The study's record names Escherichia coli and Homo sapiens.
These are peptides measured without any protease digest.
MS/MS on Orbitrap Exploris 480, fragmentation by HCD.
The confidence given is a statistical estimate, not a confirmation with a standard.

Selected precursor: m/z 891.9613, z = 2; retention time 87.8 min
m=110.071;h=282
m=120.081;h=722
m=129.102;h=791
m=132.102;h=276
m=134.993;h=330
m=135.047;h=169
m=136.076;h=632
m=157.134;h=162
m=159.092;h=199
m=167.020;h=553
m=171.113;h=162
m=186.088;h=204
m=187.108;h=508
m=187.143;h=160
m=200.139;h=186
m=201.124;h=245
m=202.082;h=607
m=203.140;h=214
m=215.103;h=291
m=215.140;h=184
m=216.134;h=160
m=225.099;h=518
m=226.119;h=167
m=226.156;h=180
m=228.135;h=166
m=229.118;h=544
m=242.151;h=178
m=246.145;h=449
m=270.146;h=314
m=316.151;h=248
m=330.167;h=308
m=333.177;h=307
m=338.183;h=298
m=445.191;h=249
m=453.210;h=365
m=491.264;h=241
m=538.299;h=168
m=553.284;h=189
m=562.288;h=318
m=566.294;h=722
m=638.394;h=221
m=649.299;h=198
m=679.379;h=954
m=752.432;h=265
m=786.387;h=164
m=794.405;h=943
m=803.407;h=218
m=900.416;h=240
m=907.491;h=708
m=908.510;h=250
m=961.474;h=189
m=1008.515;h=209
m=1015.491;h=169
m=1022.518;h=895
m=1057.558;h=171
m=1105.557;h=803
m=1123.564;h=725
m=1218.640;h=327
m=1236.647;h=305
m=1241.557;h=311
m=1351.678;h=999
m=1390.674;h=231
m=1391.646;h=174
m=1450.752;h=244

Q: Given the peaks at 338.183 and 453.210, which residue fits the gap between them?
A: Difference 115.027, in line with aspartate (D) (residue mass 115.027).

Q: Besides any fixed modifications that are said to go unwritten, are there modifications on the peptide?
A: Modifications to report: none.

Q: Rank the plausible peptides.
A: {"SHIDLIDLDTIDVSNL": 0.99}

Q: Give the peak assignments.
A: 110.07 -> immonium H | 132.10 -> y1 | 187.11 -> int VS | 187.14 -> int TI-CO | 202.08 -> int SN | 215.10 -> int DV | 215.14 -> int TI | 225.10 -> b2 | 228.14 -> y2-H2O | 229.12 -> y2-NH3 | 246.15 -> y2 | 316.15 -> y3-NH3 | 330.17 -> int LDT | 333.18 -> y3 | 338.18 -> b3 | 445.19 -> int DLDT | 453.21 -> b4 | 538.30 -> a5 | 553.28 -> b10-H2O^2+ | 562.29 -> b10^2+ | 566.29 -> b5 | 679.38 -> b6 | 794.41 -> b7 | 907.49 -> b8 | 1022.52 -> b9 | 1105.56 -> b10-H2O | 1123.56 -> b10 | 1218.64 -> b11-H2O | 1236.65 -> b11 | 1351.68 -> b12 | 1450.75 -> b13
Further peaks fit a co-eluting peptide: SKFQPQSPDFLDITNPKAVLENAL, charge 3, m/z 891.47; its peaks: 203.14 -> y2 | 216.13 -> b2 | 491.26 -> b4 | 803.41 -> b7 | 1015.49 -> b9 | 1390.67 -> b12